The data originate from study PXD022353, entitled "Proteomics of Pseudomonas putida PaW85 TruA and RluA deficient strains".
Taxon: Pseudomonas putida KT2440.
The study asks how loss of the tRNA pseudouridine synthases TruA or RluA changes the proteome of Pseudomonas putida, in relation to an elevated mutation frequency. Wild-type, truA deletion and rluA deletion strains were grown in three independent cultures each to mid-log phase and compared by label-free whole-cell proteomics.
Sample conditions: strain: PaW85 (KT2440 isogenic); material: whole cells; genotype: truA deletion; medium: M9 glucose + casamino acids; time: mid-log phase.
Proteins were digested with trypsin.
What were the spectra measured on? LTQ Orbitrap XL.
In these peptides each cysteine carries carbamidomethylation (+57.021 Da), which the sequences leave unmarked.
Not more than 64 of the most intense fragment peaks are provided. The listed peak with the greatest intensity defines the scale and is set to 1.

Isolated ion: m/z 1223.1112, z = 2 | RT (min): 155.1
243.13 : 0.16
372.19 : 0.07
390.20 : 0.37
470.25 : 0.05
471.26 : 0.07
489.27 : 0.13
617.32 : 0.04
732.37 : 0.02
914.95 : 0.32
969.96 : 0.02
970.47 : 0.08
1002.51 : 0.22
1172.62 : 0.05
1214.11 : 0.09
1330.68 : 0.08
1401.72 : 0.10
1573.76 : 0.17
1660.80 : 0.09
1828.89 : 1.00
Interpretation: ELFVQPASGDAGTAVGAAAYVSHAR
Estimated confidence: very high
Runners-up: none found
Mods: none; Monoisotopic mass: 2444.2084 Da; Explained intensity: 100%; Backbone bonds with an ion: 12 of 24; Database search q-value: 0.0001; Protein match: Carbamoyltransferase (PP_4944, Q88D83); Residues: 337-361; Protein's organism: Pseudomonas putida; Residues whose order the peaks leave open: E1-L2, P6-A7, G9-D10, G12-T13, A14-V15, G16-A19, Y20-V21, S22-R25
Fragment ions:
470.25 y4
732.37 y6
1002.51 y10
1172.62 y12
1330.68 y14
1401.72 y15
1573.76 y17
1660.80 y18
1828.89 y20
914.95 y20^2
243.13 b2
390.20 b3
489.27 b4
617.32 b5
969.96 y21-H2O^2
970.47 y21-NH3^2
372.19 b3-H2O
471.26 b4-H2O
1214.11 prec-H2O^2